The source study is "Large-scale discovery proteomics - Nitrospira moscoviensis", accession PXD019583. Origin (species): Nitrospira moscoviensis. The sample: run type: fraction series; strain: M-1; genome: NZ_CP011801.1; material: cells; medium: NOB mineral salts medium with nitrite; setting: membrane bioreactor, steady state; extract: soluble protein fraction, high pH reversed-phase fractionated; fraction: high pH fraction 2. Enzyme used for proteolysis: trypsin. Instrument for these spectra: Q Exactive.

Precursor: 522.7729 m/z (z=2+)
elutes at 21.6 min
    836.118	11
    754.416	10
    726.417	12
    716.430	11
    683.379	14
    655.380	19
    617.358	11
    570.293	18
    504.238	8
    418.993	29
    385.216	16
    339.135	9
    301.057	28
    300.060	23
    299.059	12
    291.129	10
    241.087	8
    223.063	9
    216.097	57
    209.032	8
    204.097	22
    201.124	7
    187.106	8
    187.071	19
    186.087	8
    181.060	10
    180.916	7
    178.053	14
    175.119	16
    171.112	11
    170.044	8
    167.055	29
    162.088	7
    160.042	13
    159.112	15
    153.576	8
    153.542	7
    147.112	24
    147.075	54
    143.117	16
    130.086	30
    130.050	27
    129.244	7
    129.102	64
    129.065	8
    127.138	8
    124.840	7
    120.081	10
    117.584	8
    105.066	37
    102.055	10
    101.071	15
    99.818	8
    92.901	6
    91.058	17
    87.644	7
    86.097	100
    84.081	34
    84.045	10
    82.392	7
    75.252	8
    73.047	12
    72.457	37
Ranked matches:
#1 RIDQGIASGQ, 99%
PTMs: none | Chemical formula: C42H73N15O16 | Mass error: -4.5 ppm | Share of listed intensity explained: 38% | Cleavages seen: 6 of 9 | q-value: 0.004 | From protein: Uncharacterized protein (NITMOv2_1027, A0A0K2G931) | Organism: Nitrospira moscoviensis | Peptide ends: one end was not made by the enzyme
Labelled peaks: 86.097 immonium L/I | 216.097 int. ASG | 147.075 y1+ | 130.050 y1-NH3+ | 204.097 y2+ | 187.071 y2-NH3+ | 655.380 a6+ | 570.293 b5+ | 385.216 b3+ | 101.071 immonium Q | 683.379 b6+ | 726.417 a7+ | 754.416 b7+ | 84.045 immonium Q-NH3 | 291.129 y3+ | 186.087 y2-H2O+ | 129.065 y1-H2O+